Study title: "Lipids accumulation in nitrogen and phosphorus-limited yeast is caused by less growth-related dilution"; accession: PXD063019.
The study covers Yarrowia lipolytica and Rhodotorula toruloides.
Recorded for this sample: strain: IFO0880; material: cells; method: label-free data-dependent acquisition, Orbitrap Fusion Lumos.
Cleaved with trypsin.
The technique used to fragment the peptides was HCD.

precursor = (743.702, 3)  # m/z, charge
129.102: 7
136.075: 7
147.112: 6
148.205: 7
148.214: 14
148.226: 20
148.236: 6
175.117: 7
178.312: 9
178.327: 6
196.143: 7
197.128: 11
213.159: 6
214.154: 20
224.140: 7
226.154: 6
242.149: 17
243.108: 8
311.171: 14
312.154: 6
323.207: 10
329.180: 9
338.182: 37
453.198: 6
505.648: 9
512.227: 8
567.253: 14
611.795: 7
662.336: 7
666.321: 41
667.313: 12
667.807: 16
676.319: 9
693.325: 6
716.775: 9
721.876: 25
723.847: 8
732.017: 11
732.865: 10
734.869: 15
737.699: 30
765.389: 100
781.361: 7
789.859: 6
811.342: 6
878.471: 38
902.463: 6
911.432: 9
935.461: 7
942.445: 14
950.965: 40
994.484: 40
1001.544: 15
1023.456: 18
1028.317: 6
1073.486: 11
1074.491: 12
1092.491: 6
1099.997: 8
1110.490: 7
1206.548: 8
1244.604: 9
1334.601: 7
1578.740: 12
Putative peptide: QLSPPKPDMDNQIVVNDYR, very high, 99%
Modified residues: none; Elemental formula: C96H153N27O32S; Peptide ends: one end was not made by the enzyme; Order not shown by the fragments: Q1-L2, P4-K6, P7-M9, D10-Q12, N16-D17
Peak labels:
y1 +R	175.117
y2 +Y	338.182
y4 +ND	567.253
y5 +V	666.321
y6 +V	765.389
y7 +I	878.471
y13	1578.740
y13 2+	789.859
y16 2+ +PPK	950.965
b2 +QL	242.149
b3 +S	329.180
b9	994.484
b12 2+ +DNQ	676.319
b13 2+ +I	732.865
y13-NH3 2+	781.361
y16-NH3 2+	942.445
b2-H2O	224.140
b3-H2O	311.171
b3-NH3	312.154
b10-NH3	1092.491
b11-NH3	1206.548
b12-NH3	1334.601
b12-H2O 2+	667.313
b12-NH3 2+	667.807
b13-H2O 2+	723.847
a2	214.154
p-H2O 3+	737.699
int(IV)	213.159
int(PK)	226.154
int(NQ)	243.108
int(PPK)	323.207
immonium Y	136.075